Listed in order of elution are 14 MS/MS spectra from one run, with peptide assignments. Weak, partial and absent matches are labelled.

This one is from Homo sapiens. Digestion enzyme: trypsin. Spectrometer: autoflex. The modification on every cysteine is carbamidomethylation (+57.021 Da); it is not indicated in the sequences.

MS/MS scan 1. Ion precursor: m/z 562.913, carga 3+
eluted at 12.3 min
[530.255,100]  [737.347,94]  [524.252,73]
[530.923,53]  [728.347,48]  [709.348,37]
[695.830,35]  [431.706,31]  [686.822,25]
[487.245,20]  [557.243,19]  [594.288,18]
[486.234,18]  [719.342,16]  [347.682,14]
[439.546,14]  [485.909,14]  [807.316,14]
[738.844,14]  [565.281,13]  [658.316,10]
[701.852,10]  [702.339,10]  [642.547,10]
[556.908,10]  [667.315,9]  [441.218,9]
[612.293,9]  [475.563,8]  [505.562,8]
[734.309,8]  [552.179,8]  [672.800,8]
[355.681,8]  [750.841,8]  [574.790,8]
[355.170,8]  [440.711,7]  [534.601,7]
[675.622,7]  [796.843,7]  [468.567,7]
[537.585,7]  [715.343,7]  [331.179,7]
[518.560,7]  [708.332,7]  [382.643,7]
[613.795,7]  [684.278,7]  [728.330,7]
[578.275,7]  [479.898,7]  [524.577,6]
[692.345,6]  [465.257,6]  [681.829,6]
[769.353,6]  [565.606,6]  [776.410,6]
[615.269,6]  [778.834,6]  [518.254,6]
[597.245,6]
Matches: {"EGPGHHHKPGLGEGT[Phospho]P": 0.80}
Peak assignments: 807.316 y8, 750.841 y14²⁺, 615.269 b6, 440.711 b8²⁺, 667.315 b13²⁺, 695.830 b14²⁺, 612.293 y7-H3PO4, 709.348 y8-H3PO4, 701.852 y14-H3PO4²⁺, 597.245 b6-H2O, 734.309 b7-H2O, 431.706 b8-H2O²⁺, 565.281 b11-H2O²⁺, 594.288 b12-NH3²⁺, 658.316 b13-H2O²⁺, 686.822 b14-H2O²⁺, 737.347 b15-H3PO4²⁺, 530.255 prec-H3PO4³⁺, 556.908 prec-H2O³⁺, 557.243 prec-NH3³⁺

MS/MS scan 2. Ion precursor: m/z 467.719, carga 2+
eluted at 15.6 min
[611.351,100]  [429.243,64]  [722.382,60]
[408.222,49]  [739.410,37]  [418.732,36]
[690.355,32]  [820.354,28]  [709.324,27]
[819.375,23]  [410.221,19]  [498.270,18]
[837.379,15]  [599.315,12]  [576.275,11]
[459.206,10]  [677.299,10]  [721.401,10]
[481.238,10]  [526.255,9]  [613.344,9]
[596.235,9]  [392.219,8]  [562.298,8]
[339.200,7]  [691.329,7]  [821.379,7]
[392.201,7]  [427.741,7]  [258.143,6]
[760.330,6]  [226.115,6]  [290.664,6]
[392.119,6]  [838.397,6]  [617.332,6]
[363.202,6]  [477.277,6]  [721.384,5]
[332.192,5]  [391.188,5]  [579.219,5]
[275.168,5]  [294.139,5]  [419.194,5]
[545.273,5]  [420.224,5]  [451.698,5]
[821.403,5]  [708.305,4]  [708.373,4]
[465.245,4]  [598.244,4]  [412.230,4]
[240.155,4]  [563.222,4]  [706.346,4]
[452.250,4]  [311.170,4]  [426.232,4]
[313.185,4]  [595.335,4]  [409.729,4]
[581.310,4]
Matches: {"PQLS[Phospho]PGQK": 0.99}
Peak assignments: 275.168 y2, 332.192 y3, 429.243 y4, 596.235 y5, 709.324 y6, 837.379 y7, 419.194 y7²⁺, 226.115 b2, 339.200 b3, 258.143 y2-NH3, 498.270 y5-H3PO4, 579.219 y5-NH3, 611.351 y6-H3PO4, 739.410 y7-H3PO4, 819.375 y7-H2O, 820.354 y7-NH3, 408.222 b4-H3PO4, 562.298 b6-H3PO4, 690.355 b7-H3PO4, 418.732 prec-H3PO4²⁺, 459.206 prec-NH3²⁺

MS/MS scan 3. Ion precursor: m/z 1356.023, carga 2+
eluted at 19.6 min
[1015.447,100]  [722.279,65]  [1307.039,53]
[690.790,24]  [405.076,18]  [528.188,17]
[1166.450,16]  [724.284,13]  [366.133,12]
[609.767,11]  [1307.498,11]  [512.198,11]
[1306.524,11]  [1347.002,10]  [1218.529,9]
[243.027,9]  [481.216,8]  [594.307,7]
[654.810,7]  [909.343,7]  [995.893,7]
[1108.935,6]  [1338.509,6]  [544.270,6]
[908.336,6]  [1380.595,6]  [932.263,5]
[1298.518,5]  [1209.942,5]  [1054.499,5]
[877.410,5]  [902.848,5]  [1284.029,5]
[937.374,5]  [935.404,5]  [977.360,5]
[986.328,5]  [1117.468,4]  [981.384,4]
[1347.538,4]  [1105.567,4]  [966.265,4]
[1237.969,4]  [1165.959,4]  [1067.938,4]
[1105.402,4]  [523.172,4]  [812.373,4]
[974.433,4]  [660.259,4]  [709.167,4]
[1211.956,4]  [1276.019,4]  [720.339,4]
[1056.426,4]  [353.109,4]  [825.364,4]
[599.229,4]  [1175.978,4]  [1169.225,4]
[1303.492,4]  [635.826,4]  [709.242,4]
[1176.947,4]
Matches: {"GTQGHLGPEKEEEES[Phospho]DGEPEDSSTS": 0.65}
Peak assignments: 722.279 y7, 908.336 y9, 481.216 b5, 594.307 b6, 877.410 b9, 1165.959 b21²⁺, 1303.492 b24²⁺, 1307.039 prec-H3PO4²⁺, 1347.002 prec-H2O²⁺, 1347.538 prec-NH3²⁺

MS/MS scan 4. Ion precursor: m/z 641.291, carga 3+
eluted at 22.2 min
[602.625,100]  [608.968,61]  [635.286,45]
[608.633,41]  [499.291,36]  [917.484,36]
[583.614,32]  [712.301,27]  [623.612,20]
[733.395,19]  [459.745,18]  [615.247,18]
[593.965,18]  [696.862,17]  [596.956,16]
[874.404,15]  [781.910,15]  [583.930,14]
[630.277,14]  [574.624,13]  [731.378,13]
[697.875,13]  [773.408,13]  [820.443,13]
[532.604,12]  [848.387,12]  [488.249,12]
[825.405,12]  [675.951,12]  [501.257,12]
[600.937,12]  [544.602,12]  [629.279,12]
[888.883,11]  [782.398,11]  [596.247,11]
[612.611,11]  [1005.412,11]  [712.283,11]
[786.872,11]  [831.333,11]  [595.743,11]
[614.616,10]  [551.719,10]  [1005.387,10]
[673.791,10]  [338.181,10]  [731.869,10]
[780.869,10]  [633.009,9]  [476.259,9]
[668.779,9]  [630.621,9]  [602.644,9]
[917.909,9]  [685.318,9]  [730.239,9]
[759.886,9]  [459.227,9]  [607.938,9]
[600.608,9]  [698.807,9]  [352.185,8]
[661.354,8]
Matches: {"SSSTS[Phospho]AEKFPSPHPSPAK": 0.90}
Peak assignments: 499.291 y5, 733.395 y7, 820.443 y8, 917.484 y9, 661.354 y12²⁺, 696.862 y13²⁺, 874.404 y16²⁺, 917.909 y17²⁺, 730.239 b7, 1005.387 b9, 551.719 b10²⁺, 712.301 b13²⁺, 731.378 y14-H3PO4²⁺, 781.910 y15-H3PO4²⁺, 825.405 y16-H3PO4²⁺, 608.633 prec-H3PO4³⁺, 635.286 prec-H2O³⁺, 608.968 prec-H3PO4³⁺ M+1

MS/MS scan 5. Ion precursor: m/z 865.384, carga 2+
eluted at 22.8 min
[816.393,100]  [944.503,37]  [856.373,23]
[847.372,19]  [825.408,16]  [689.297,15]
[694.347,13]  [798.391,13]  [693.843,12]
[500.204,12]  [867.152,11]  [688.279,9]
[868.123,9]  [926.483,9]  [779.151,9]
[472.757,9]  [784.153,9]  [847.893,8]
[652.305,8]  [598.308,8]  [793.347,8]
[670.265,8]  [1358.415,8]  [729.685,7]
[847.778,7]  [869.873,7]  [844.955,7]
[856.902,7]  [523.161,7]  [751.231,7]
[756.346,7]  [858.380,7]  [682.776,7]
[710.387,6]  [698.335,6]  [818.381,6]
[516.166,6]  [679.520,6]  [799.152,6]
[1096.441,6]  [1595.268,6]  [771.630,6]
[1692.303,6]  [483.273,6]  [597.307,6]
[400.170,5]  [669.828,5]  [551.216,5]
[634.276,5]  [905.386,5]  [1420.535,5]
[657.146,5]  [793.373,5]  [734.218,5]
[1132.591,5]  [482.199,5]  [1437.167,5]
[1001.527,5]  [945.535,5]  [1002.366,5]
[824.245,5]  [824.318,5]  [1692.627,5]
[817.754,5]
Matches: {"SGTAS[Phospho]GGSTPHLGGPGPGR": 0.45, "SGTASGGST[Phospho]PHLGGPGPGR": 0.15, "S[Phospho]GTASGGSTPHLGGPGPGR": 0.15, "SGT[Phospho]ASGGSTPHLGGPGPGR": 0.10}
Peak assignments under the best match: 483.273 y5, 597.307 y7, 710.387 y8, 944.503 y10, 472.757 y10²⁺, 1132.591 y12, 793.347 y17²⁺, 693.843 y16-H3PO4²⁺, 523.161 b6-H2O, 500.204 b7-H3PO4, 688.279 b9-H3PO4, 1002.366 b11-H2O, 652.305 b16-H3PO4²⁺, 816.393 prec-H3PO4²⁺, 856.373 prec-H2O²⁺, 694.347 y16-H3PO4²⁺ M+1

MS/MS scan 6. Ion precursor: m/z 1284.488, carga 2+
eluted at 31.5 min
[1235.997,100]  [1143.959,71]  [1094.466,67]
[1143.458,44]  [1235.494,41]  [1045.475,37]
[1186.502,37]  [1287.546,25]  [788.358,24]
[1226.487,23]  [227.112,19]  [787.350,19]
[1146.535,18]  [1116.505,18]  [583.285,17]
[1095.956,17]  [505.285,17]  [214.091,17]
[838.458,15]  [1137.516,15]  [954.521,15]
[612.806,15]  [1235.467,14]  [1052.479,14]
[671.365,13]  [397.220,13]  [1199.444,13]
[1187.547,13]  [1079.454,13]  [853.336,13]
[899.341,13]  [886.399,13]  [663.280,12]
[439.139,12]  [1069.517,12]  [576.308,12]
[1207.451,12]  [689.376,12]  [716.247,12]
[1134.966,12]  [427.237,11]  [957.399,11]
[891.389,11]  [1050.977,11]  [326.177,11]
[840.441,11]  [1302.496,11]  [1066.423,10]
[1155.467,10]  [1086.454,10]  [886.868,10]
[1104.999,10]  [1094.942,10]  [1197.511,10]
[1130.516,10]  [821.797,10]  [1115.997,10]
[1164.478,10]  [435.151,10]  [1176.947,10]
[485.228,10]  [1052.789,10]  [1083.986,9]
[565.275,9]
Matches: {"TT[Phospho]PPPGRPPAPS[Phospho]S[Phospho]EEEDGEAVAH": 0.75, "T[Phospho]TPPPGRPPAPS[Phospho]S[Phospho]EEEDGEAVAH": 0.15}
Peak assignments under the best match: 227.112 y2, 326.177 y3, 397.220 y4, 583.285 y6, 1094.942 y20²⁺, 1143.458 y21²⁺, 787.350 b7, 1052.479 b10, 565.275 y6-H2O, 1094.466 y21-H3PO4²⁺, 1134.966 y21-NH3²⁺, 689.376 b7-H3PO4, 954.521 b10-H3PO4, 1235.494 prec-H3PO4²⁺, 505.285 internal PPPGR, 1143.959 y21²⁺ M+1, 1235.997 prec-H3PO4²⁺ M+1

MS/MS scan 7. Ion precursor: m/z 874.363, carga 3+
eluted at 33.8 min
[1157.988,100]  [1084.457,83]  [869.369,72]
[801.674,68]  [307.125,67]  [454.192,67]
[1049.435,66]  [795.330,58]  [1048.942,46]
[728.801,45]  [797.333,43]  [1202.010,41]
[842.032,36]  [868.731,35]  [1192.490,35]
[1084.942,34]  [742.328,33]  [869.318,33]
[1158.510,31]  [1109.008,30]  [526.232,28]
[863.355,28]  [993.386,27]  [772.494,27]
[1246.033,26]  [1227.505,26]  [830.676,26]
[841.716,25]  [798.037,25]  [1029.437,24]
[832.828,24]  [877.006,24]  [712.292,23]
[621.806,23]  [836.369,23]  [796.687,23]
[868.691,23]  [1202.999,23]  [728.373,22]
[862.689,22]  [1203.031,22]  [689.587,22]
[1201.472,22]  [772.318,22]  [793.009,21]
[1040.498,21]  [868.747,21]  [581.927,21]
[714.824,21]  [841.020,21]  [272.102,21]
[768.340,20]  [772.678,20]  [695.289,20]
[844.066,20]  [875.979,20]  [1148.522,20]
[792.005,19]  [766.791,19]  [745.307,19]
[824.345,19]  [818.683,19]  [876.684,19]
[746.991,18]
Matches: {"RLSTEHSSVSEY[Phospho]HPADGYAFSSN": 0.15, "RLSTEHSSVS[Phospho]EYHPADGYAFSSN": 0.10, "RLSTEHS[Phospho]SVSEYHPADGYAFSSN": 0.10, "RLSTEHSS[Phospho]VSEYHPADGYAFSSN": 0.10}
Peak assignments under the best match: 307.125 y3, 454.192 y4, 745.307 y7, 728.801 b12²⁺, 797.333 b13²⁺, 1048.942 b18²⁺, 1084.457 b19²⁺, 1157.988 b20²⁺, 1192.490 b21-H2O²⁺, 841.716 prec-H3PO4³⁺, 868.691 prec-NH3³⁺, 1049.435 b18²⁺ M+1

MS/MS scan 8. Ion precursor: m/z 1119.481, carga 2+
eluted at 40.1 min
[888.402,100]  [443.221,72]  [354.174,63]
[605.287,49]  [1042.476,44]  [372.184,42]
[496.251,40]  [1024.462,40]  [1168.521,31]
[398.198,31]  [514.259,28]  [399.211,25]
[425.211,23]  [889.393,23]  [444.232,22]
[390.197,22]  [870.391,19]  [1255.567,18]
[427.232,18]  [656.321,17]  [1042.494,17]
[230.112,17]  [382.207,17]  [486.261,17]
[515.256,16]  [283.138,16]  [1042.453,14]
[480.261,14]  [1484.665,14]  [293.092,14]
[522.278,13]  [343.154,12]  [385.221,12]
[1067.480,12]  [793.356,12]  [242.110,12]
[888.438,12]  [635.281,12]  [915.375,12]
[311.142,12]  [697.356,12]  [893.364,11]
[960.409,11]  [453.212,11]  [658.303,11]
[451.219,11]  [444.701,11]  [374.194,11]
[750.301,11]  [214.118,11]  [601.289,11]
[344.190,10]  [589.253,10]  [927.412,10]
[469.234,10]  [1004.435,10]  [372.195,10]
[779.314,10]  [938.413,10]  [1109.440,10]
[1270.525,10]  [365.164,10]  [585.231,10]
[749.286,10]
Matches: {"AAAASAAAASAASGS[Phospho]PGPGEGSAGGEK": 0.85, "AAAASAAAASAAS[Phospho]GSPGPGEGSAGGEK": 0.05}
Peak assignments under the best match: 390.197 y4, 605.287 y7, 888.402 y10, 1042.476 y12, 214.118 b3, 372.184 b5, 443.221 b6, 514.259 b7, 870.391 y10-H2O, 927.412 y11-H2O, 1024.462 y12-H2O, 1168.521 y14-H3PO4, 1484.665 y18-H3PO4, 354.174 b5-H2O, 425.211 b6-H2O, 496.251 b7-H2O, 344.190 a5, 230.112 internal AAS

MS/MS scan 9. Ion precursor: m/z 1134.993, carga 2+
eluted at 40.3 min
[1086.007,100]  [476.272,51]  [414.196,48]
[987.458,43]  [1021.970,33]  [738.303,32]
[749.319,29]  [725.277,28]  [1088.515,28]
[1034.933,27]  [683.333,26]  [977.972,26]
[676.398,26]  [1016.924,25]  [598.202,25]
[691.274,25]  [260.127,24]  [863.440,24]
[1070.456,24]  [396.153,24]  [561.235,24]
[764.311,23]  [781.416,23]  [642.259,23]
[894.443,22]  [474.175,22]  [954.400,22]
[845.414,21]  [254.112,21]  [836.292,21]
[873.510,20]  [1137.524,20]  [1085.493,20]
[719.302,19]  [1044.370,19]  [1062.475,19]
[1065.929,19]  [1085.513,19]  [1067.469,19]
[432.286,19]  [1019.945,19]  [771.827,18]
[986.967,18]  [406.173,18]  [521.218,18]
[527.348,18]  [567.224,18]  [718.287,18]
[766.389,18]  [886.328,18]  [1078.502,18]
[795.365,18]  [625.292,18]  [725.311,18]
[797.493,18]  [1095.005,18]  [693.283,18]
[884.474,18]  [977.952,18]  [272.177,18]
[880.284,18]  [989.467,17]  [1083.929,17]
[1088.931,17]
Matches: {"AGS[Phospho]PGEEQAHSCSTLSLLSEK at M+1": 0.45, "AGSPGEEQAHS[Phospho]CSTLSLLSEK at M+1": 0.05}
Peak assignments under the best match: 476.272 y4, 676.398 y6, 845.414 y15²⁺, 986.967 y18²⁺, 1070.456 y19²⁺, 836.292 b8, 1044.370 b10, 873.510 y8-NH3, 977.972 y18-H2O²⁺, 738.303 b8-H3PO4, 691.274 b14-H3PO4²⁺, 1085.513 prec-H3PO4²⁺, 1086.007 prec-H3PO4²⁺ M+1

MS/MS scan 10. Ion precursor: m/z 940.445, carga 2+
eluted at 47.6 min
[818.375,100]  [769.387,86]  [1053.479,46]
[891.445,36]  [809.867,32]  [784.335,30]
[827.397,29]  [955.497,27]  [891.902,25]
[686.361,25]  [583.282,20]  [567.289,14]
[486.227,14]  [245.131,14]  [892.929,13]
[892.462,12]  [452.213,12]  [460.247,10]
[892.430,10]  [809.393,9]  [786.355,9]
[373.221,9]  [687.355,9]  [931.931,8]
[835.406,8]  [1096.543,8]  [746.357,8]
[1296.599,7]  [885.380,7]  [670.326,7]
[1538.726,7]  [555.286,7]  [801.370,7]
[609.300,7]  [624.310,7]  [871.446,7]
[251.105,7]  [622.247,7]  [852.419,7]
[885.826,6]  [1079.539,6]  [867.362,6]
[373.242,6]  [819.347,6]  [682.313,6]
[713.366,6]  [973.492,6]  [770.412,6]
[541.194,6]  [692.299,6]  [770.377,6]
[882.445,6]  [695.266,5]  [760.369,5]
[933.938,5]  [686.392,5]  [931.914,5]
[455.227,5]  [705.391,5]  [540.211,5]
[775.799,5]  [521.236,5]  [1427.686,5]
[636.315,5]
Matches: {"PFPGSVNQPATPFS[Phospho]PTR": 0.90, "PFPGSVNQPATPFSPT[Phospho]R": 0.10}
Peak assignments under the best match: 373.221 y3, 540.211 y4, 784.335 y6, 885.380 y7, 1053.479 y9, 1538.726 y14, 818.375 y15²⁺, 891.902 y16²⁺, 245.131 b2, 486.227 b5, 827.397 b8, 1096.543 b11, 686.361 y6-H3PO4, 867.362 y7-H2O, 955.497 y9-H3PO4, 769.387 y15-H3PO4²⁺, 809.867 y15-NH3²⁺, 567.289 b6-H2O, 682.313 b7-NH3, 809.393 b8-H2O, 891.445 prec-H3PO4²⁺, 931.931 prec-NH3²⁺, 583.282 internal PGSVNQ

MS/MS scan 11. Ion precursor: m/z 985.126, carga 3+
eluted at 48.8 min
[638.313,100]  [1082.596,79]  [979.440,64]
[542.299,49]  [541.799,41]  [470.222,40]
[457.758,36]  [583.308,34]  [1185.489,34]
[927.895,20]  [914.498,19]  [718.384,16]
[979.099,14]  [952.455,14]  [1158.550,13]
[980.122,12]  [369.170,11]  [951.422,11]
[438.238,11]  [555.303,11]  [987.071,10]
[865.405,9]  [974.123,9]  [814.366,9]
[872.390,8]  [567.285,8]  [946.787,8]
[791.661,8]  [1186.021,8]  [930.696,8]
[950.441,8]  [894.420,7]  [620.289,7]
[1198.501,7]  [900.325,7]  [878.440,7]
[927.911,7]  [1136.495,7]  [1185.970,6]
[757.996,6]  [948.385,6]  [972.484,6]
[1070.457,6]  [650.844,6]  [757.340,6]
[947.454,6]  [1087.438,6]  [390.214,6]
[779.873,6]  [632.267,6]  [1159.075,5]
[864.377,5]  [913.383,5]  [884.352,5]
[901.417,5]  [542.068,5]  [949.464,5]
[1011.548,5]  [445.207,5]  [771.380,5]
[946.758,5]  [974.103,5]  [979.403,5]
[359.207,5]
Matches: {"PAEAPTAPS[Phospho]PAQTLENSEPAPVSQLQSR": 0.90}
Peak assignments: 390.214 y3, 718.384 y6, 914.498 y8, 457.758 y8²⁺, 1082.596 y10, 541.799 y10²⁺, 771.380 y14²⁺, 878.440 y16²⁺, 1158.550 y21²⁺, 369.170 b4, 567.285 b6, 638.313 b7, 1070.457 b11, 1198.501 b12, 884.352 b9-H2O, 972.484 b11-H3PO4, 542.299 y10²⁺ M+1

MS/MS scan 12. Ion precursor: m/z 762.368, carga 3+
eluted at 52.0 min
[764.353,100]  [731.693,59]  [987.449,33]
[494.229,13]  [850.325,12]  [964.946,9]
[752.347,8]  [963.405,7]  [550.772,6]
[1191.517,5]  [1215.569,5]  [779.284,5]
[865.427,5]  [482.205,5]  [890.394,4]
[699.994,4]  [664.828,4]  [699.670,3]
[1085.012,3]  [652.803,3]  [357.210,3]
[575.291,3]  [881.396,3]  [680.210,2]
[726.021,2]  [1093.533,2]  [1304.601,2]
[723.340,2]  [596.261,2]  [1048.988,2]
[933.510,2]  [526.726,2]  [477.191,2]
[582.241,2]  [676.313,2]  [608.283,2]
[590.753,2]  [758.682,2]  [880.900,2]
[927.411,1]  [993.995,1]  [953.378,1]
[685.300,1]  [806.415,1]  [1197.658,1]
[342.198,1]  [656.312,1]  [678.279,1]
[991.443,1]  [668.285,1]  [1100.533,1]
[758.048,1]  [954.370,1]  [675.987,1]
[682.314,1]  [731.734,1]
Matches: {"KS[Phospho]PTMEQAVQTASAHLPAPAAV": 0.75, "KSPT[Phospho]MEQAVQTASAHLPAPAAV": 0.10}
Peak assignments under the best match: 357.210 y4, 933.510 y10, 953.378 b8, 477.191 b8²⁺, 526.726 b9²⁺, 590.753 b10²⁺, 880.900 b16²⁺, 964.946 b18²⁺, 1048.988 b20²⁺, 582.241 b10-NH3²⁺, 668.285 b12-NH3²⁺, 881.396 b16²⁺ M+1

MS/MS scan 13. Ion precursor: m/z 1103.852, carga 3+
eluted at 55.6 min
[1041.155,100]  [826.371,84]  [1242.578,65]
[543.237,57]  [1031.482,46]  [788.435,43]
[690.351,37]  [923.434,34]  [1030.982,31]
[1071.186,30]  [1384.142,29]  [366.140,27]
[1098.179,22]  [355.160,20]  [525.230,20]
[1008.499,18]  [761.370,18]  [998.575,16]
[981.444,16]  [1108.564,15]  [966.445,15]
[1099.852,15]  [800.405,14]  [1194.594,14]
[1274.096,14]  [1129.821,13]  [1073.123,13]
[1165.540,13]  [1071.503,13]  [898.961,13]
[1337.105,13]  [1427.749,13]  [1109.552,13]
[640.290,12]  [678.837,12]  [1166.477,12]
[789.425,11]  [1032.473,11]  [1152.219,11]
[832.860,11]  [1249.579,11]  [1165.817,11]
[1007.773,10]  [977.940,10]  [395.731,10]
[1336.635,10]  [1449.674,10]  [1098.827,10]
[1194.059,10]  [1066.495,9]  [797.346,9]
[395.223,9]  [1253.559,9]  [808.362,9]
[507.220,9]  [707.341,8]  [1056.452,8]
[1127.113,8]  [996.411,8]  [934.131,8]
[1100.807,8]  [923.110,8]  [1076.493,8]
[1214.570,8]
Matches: {"STPQEPWPGPTAPS[Phospho]PTSRPPWAVDPAFAER": 0.85}
Peak assignments: 690.351 y6, 898.961 y16²⁺, 1030.982 y18²⁺, 1066.495 y19²⁺, 1165.540 y21²⁺, 1194.059 y22²⁺, 1242.578 y23²⁺, 1384.142 y25²⁺, 1041.155 y28³⁺, 543.237 b5, 640.290 b6, 826.371 b7, 923.434 b8, 1249.579 b12, 977.940 b18²⁺, 525.230 b5-H2O, 808.362 b7-H2O, 1071.186 prec-H3PO4³⁺, 1098.179 prec-NH3³⁺, 355.160 internal PQE, 1031.482 y18²⁺ M+1

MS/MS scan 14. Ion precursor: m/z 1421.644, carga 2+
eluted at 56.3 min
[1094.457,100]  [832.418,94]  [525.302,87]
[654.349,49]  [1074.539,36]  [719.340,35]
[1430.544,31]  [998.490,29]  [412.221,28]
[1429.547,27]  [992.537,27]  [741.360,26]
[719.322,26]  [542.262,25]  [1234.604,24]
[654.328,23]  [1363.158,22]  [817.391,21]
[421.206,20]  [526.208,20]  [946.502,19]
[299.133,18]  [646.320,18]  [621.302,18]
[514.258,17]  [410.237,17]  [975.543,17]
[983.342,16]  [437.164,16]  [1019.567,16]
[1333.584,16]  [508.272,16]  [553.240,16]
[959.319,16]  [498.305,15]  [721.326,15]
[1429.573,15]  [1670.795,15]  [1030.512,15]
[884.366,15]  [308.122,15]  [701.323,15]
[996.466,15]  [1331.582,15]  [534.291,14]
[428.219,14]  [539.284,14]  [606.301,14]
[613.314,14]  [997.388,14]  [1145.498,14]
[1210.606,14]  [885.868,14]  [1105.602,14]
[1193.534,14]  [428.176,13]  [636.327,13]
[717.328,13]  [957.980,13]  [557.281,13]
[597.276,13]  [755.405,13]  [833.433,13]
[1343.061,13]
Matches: {"SGYIPSNILEPLQPGT[Phospho]PGTQGQS[Phospho]PSR at M+1": 0.50, "SGYIPSNILEPLQPGT[Phospho]PGTQGQSPS[Phospho]R at M+1": 0.40}
Peak assignments under the best match: 526.208 y4, 1094.457 y10, 1429.547 y13, 884.366 y16²⁺, 308.122 b3, 421.206 b4, 719.340 b7, 832.418 b8, 1074.539 b10, 428.219 y4-H3PO4, 741.360 y7-H3PO4, 996.466 y10-H3PO4, 1331.582 y13-H3PO4, 701.323 b7-H2O, 299.133 internal PSN, 525.302 internal PSNIL, 1430.544 y13 M+1